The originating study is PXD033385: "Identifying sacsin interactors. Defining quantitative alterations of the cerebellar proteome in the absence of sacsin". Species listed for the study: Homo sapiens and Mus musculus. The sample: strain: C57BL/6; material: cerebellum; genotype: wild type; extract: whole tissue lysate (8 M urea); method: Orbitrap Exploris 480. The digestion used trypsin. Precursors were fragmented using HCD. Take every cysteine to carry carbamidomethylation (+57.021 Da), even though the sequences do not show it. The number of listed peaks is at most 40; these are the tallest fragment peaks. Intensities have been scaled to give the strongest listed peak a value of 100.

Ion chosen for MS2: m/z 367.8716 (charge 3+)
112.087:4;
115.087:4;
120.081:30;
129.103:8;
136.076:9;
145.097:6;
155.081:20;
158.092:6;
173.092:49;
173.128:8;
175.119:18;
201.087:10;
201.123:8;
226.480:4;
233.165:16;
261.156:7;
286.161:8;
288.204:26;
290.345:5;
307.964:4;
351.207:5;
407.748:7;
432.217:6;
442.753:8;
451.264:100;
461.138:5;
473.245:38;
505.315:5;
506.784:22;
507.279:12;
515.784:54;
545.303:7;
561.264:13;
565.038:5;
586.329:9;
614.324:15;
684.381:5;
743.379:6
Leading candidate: AESLRQELR, probability 0.99
Theoretical neutral mass: 1100.5938 Da; Mass error: -0.8 ppm; Bond coverage: 7 of 8; From protein: Serine/threonine-protein kinase MRCK alpha (Cdc42bpa, Q3UU96); Protein positions: 614-622; Stretches of unproven order: Q6-E7
Annotation:
112.087:4 = immonium R-17;
115.087:4 = unknown;
120.081:30 = unknown;
129.103:8 = unknown;
136.076:9 = unknown;
145.097:6 = unknown;
155.081:20 = unknown;
158.092:6 = y1-17;
173.092:49 = a2;
173.128:8 = int. SL-28;
175.119:18 = y1;
201.087:10 = b2;
201.123:8 = int. SL;
226.480:4 = unknown;
233.165:16 = unknown;
261.156:7 = unknown;
286.161:8 = unknown;
288.204:26 = y2;
290.345:5 = unknown;
307.964:4 = unknown;
351.207:5 = y5^2+;
407.748:7 = y6^2+;
432.217:6 = unknown;
442.753:8 = y7-17^2+;
451.264:100 = y7^2+;
461.138:5 = unknown;
473.245:38 = unknown;
505.315:5 = unknown;
506.784:22 = y8-18^2+;
507.279:12 = unknown;
515.784:54 = y8^2+;
545.303:7 = y4;
561.264:13 = unknown;
565.038:5 = unknown;
586.329:9 = unknown;
614.324:15 = unknown;
684.381:5 = y5-17;
743.379:6 = unknown